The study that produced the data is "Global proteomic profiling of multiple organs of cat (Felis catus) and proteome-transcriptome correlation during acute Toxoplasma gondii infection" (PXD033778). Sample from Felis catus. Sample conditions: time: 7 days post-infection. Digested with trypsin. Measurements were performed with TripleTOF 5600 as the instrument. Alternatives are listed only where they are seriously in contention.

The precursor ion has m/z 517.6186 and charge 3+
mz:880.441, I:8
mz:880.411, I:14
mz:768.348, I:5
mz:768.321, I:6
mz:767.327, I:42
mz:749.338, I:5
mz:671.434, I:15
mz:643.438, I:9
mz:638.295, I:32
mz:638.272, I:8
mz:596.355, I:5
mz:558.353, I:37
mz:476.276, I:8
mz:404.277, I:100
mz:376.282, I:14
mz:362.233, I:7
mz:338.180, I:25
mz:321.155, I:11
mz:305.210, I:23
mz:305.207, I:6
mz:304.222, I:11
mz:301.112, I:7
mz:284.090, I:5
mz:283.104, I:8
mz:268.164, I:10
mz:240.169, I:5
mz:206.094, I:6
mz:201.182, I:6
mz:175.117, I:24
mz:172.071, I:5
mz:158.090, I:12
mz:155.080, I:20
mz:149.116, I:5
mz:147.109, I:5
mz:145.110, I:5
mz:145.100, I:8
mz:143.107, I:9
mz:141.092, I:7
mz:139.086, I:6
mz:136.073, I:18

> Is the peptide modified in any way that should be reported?
Yes. Modification(s): an iTRAQ 8-plex tag on the N-terminus.

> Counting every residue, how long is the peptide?
The peptide has 11 residues.

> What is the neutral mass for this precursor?
1549.834 Da, found by subtracting 1.00728 from the m/z and multiplying the difference by 3.

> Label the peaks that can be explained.
175.12: y_1, 338.18: y_2, 767.33: y_6, 880.41: y_7, 404.28: b_1, 558.35: b_3, 671.43: b_4, 158.09: y_1-NH3, 321.16: y_2-NH3, 376.28: a_1, 643.44: a_4, 155.08: int. PG, 172.07: int. GN, 268.16: int. PGL, 283.10: int. EGN-H2O, 301.11: int. EGN, 136.07: Imm-Y, 305.21: tag ion

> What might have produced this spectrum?
[iTRAQ8plex]-VPGLIEGNEYR
Confidence: near certain, 99%

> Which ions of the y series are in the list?
y1, y2, y6 and y7.